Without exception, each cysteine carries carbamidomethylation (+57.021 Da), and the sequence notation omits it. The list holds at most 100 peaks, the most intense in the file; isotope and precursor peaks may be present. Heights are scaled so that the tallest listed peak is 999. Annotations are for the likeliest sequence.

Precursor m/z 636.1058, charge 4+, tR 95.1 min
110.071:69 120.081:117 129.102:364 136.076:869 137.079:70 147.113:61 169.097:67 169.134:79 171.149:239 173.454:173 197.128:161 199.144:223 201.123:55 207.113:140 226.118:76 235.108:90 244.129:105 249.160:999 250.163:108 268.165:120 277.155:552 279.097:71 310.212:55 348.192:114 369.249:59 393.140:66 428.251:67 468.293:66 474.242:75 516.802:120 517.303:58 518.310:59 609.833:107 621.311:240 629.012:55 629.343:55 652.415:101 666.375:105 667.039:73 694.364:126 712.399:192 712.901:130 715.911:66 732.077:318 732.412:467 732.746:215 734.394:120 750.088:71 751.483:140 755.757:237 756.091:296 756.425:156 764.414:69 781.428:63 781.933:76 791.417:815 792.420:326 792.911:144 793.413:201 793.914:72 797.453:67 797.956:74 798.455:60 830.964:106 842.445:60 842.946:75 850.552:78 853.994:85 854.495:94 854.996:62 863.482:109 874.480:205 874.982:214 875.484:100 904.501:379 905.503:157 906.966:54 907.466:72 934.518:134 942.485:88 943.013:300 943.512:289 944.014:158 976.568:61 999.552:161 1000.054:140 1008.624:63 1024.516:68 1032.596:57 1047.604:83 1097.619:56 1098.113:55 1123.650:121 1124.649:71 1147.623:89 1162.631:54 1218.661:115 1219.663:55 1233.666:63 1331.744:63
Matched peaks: 474.242 = y4 | 621.311 = y5 +F | 734.394 = y6 +I | 791.417 = y7 +G | 904.501 = y8 +I | 1032.596 = y9 +K | 516.802 = y9^2 | 1147.623 = y10 +D | 1218.661 = y11 +A | 609.833 = y11^2 | 1331.744 = y12 +I | 666.375 = y12^2 | 715.911 = y13^2 +V | 781.428 = y14^2 +M | 830.964 = y15^2 +V | 874.480 = y16^2 +S | 943.013 = y17^2 +H | 629.012 = y17^3 | 999.552 = y18^2 +I | 1097.619 = y20^2 +PV | 732.077 = y20^3 | 755.757 = y21^3 +A | 277.155 = b2 +LY | 348.192 = b3 +A | 863.482 = b8-H2O | 249.160 = a2 | 169.097 = int(AP) | 169.134 = int(PV-CO) | 197.128 = int(PV) | 207.113 = int(YA-CO) | 235.108 = int(YA) | 244.129 = int(DK) | 268.165 = int(APV) | 310.212 = int(PVI) | 428.251 = int(IADK) | 110.071 = imm H | 120.081 = imm F | 136.076 = imm Y | 137.079 = imm Y M+1 | 250.163 = a2 M+1 | 517.303 = y9^2 M+1 | 629.343 = y17^3 M+1 | 732.412 = y20^3 M+1 | 732.746 = y20^3 M+2 | 756.091 = y21^3 M+1 | 756.425 = y21^3 M+2 | 781.933 = y14^2 M+1 | 792.420 = y7 M+1 | 874.982 = y16^2 M+1 | 875.484 = y16^2 M+2 | 905.503 = y8 M+1 | 943.512 = y17^2 M+1 | 944.014 = y17^2 M+2 | 1000.054 = y18^2 M+1 | 1098.113 = y20^2 M+1 | 1219.663 = y11 M+1
Proposed peptide: LYAPVIHSVMVIADKIGIFQNGR
Conf.: 99%
Other candidates: n/a
Modifications: none
Calculated monoisotopic mass: 2540.3937 Da
Error: +0.1 ppm
Share of listed intensity explained: 70%
Backbone bonds with an ion: 17 of 22
Neutral mass: 2540.394 Da

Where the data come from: Organisms in this study: Sulfurospirillum multivorans and Sulfurospirillum cavolei NBRC 109482. The digesting enzyme was trypsin. Peptides were fragmented with HCD and the spectra were recorded on Orbitrap Fusion.